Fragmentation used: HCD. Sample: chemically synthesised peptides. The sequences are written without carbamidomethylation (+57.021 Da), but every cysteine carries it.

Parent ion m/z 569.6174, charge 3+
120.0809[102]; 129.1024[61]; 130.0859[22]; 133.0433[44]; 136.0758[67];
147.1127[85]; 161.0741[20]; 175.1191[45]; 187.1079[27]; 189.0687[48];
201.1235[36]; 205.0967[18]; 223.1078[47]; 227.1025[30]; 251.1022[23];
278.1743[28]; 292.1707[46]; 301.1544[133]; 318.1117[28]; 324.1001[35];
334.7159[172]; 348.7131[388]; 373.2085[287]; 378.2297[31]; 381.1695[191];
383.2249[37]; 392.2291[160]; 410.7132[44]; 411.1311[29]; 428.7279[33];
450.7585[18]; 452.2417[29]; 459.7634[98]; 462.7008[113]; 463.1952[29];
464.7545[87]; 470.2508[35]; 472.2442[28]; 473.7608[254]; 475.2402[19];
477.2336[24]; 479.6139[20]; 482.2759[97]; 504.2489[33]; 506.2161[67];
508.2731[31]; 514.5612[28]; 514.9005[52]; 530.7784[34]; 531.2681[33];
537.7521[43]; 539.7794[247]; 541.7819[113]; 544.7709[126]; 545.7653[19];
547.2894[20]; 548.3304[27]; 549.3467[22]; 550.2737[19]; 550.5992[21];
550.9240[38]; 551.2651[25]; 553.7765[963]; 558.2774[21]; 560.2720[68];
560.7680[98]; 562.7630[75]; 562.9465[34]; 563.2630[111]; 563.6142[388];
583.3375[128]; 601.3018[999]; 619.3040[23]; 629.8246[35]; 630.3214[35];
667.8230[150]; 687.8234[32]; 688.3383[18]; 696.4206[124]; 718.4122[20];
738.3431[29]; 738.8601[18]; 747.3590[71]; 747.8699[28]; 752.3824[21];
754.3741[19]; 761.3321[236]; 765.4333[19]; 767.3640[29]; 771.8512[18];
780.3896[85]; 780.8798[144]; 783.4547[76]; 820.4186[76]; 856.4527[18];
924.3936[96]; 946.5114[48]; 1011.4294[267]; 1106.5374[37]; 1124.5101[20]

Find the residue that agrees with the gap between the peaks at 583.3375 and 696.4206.
The spacing comes out at 113.0831. That corresponds to leucine or isoleucine (L/I), residue mass 113.0841.

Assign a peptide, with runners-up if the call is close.
FGKHLLSYCPMPEK
Est. probability: 0.99

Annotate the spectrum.
120.0809 is Imm-F; 129.1024 is y1-18; 130.0859 is y1-17; 133.0433 is Imm-C(cam); 136.0758 is Imm-Y; 147.1127 is y1; 187.1079 is y3^2+; 201.1235 is internal LS; 205.0967 is b2; 223.1078 is internal SY-28; 227.1025 is internal PE; 251.1022 is internal SY; 292.1707 is b5^2+; 301.1544 is y5^2+; 324.1001 is internal YC; 348.7131 is b6^2+; 373.2085 is y3; 381.1695 is y6^2+; 383.2249 is b7-18^2+; 392.2291 is b7^2+; 411.1311 is internal SYC; 452.2417 is b4-18; 462.7008 is y7^2+; 464.7545 is b8-18^2+; 470.2508 is b4; 473.7608 is b8^2+; 504.2489 is y4; 506.2161 is y8^2+; 544.7709 is b9-18^2+; 553.7765 is b9^2+; 562.7630 is y9^2+; 563.6142 is p-18^3+; 583.3375 is b5; 601.3018 is y5; 619.3040 is y10^2+; 667.8230 is b11^2+; 696.4206 is b6; 761.3321 is y6; 765.4333 is b7-18; 780.3896 is y13^2+; 783.4547 is b7; 924.3936 is y7; 946.5114 is b8; 1011.4294 is y8; 1106.5374 is b9; 1124.5101 is y9

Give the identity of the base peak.
m/z 601.3018 corresponds to y5, i.e. the last 5 residues (PMPEK), charge 1+.

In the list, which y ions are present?
y1, y3, y4, y5, y6, y7, y8, y9, y10 and y13.

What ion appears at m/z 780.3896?
The peak at m/z 780.3896 is assigned to y13^2+, which represents the last 13 residues (GKHLLSYCPMPEK), charge 2+.